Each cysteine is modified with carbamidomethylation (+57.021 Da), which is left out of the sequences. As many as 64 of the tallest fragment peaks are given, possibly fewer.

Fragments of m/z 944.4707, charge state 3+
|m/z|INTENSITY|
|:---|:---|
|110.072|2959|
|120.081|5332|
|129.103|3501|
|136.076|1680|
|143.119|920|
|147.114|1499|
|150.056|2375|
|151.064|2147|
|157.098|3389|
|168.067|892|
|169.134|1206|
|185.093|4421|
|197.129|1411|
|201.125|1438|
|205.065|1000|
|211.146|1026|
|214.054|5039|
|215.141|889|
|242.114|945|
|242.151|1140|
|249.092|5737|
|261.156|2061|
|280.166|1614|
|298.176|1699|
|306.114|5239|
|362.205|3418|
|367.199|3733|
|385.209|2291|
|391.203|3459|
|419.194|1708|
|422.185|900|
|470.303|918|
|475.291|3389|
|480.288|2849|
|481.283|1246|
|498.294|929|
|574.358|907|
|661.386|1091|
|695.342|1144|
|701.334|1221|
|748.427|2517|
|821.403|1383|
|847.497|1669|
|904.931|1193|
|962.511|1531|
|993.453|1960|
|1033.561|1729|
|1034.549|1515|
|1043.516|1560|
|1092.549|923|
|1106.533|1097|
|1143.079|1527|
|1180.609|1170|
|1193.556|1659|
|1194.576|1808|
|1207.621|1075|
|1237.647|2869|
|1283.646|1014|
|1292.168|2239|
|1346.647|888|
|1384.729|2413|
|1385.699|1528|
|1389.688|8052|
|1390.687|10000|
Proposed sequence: TM[Oxidation]GLQTVFTDHSLFGFADVSSVLTNK
Certainty: 0.99
Next best: n/a
Modifications: oxidation on M2
Chemical formula: C126H195N31O41S
Calculated mass: 2830.3847 Da
Cleavages seen: 18 of 25
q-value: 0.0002
Protein's organism: Homo sapiens
Peak assignments:
imm. H: 110.072
imm. F: 120.081
y1-H2O: 129.103
y1: 147.114
b2-CH4SO: 185.093
b3-CH4SO: 242.114
b2: 249.092
y2: 261.156
b3: 306.114
y3: 362.205
a4: 391.203
b4: 419.194
y4: 475.291
y5: 574.358
y6: 661.386
y7: 748.427
y8: 847.497
y9: 962.511
y10: 1033.561
y20^2+: 1092.549
y21^2+: 1143.079
y11: 1180.609
y12: 1237.647
y24-NH3^2+: 1283.646
y24^2+: 1292.168
y13: 1384.729

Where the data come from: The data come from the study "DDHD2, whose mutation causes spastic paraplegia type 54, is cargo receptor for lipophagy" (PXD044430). Organism(s): Homo sapiens. Conditions of this sample: strain: 293T; material: cell lysate; genotype: FLAG-DDHD2 overexpression; treatment: oleic acid; extract: anti-FLAG immunoprecipitation. Digested with trypsin. Mass spectrometer: Orbitrap Fusion Lumos. Fragmentation method: HCD.